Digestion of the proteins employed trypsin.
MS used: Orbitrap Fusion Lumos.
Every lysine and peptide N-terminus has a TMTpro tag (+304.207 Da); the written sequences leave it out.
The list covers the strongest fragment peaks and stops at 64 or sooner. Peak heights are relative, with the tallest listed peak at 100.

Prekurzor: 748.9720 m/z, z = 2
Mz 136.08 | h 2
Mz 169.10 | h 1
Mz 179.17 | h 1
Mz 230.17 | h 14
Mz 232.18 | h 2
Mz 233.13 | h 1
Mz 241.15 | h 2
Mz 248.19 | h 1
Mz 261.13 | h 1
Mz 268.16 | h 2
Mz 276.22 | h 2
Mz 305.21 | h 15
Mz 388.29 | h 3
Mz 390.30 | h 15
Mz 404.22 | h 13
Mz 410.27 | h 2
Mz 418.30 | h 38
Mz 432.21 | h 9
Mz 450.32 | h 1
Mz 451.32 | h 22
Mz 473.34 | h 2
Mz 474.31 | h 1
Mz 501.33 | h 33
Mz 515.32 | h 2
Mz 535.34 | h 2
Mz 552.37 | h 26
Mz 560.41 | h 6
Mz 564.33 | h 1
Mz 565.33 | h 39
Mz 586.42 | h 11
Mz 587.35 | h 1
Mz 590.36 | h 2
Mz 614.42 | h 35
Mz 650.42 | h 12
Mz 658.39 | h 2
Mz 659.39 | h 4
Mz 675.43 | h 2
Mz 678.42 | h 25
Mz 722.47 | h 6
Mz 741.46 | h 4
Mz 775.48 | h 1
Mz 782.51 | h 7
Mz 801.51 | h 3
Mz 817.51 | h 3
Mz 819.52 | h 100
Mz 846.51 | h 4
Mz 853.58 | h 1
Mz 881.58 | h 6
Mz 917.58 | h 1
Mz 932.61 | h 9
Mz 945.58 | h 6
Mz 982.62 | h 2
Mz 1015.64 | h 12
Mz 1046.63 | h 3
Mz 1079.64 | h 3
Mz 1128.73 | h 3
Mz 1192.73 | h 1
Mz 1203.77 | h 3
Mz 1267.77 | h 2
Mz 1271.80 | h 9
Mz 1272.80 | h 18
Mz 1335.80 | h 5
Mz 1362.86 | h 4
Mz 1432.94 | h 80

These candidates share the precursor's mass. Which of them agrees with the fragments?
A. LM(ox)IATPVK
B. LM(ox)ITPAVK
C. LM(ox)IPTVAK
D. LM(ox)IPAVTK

D
b and y ion matches: 9 for A, 9 for B, 11 for C and 13 for D.

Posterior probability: 0.99
Peak assignments: 451.32 [y(1)]; 552.37 [y(2)]; 722.47 [y(4)]; 819.52 [y(5)]; 410.27 [y(5)(2+)]; 932.61 [y(6)]; 1079.64 [y(7)]; 418.30 [b(1)]; 565.33 [b(2)]; 678.42 [b(3)]; 846.51 [b(5)]; 945.58 [b(6)]; 1046.63 [b(7)]; 535.34 [y(2)-17]; 801.51 [y(5)-18]; 1015.64 [y(7)-64]; 501.33 [b(2)-64]; 614.42 [b(3)-64]; 782.51 [b(5)-64]; 881.58 [b(6)-64]; 982.62 [b(7)-64]; 390.30 [a(1)]; 650.42 [a(3)]; 917.58 [a(6)]; 169.10 [internal PA]; 233.13 [internal M(ox)I-28]; 261.13 [internal M(ox)I]; 268.16 [internal PAV]; 305.21 [cleaved tag]